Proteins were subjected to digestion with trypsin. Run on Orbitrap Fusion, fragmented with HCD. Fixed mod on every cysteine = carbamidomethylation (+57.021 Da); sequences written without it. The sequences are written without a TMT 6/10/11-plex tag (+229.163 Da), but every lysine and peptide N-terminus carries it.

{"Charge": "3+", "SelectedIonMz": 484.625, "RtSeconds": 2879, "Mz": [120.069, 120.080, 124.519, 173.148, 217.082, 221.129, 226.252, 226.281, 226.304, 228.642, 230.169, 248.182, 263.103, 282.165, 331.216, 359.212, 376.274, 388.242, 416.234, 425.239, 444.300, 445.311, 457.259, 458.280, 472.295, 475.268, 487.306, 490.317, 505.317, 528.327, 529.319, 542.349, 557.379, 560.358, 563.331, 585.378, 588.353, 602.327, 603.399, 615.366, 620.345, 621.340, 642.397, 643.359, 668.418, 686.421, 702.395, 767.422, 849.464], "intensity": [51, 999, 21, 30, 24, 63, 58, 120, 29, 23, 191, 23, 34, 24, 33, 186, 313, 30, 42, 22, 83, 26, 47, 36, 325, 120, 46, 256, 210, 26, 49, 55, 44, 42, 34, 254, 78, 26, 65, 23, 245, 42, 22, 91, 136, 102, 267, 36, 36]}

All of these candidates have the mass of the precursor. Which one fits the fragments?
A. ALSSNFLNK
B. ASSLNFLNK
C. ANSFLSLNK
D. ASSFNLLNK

B, ASSLNFLNK. Matched ions (b and y): 6 for A, 8 for B, 4 for C and 6 for D.

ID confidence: very strong, 99%
Fragment ions: y1 at 376.274, y2 at 490.317, y3 at 603.399, b2 at 388.242, b3 at 475.268, b4 at 588.353, b5 at 702.395, b6 at 849.464, b3-H2O at 457.259, a4 at 560.358, F immonium at 120.080, intact tag at 230.169